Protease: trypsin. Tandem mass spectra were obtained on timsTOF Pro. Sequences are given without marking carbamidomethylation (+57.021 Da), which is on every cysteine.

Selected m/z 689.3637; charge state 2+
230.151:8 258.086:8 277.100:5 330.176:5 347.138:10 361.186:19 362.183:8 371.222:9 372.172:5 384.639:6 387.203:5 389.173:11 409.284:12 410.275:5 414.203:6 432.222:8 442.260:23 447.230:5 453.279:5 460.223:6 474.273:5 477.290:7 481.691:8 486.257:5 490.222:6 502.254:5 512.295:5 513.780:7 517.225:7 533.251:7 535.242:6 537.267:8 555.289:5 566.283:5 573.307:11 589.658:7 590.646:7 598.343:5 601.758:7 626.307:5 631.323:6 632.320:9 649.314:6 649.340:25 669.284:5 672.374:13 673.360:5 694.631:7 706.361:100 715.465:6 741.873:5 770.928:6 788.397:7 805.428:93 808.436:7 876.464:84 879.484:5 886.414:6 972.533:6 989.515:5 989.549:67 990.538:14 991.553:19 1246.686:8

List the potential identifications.
MSGILAVGPMFVR
Assignment confidence: confident
Other possibilities: -

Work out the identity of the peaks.
- 258.09: b_3-H2O
- 371.22: internal SGIL
- 555.29: b_6-H2O
- 632.32: y_5-NH3
- 649.34: y_5
- 672.37: b_7
- 706.36: y_6
- 788.40: y_7-NH3
- 805.43: y_7
- 808.44: b_9-H2O
- 876.46: y_8
- 972.53: y_9-NH3
- 989.55: y_9
- 1246.69: y_12

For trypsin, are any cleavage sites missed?
No missed cleavages.

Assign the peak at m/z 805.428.
m/z 805.428: y_7, the last 7 residues (VGPMFVR), charge 1+.

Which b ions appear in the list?
b7.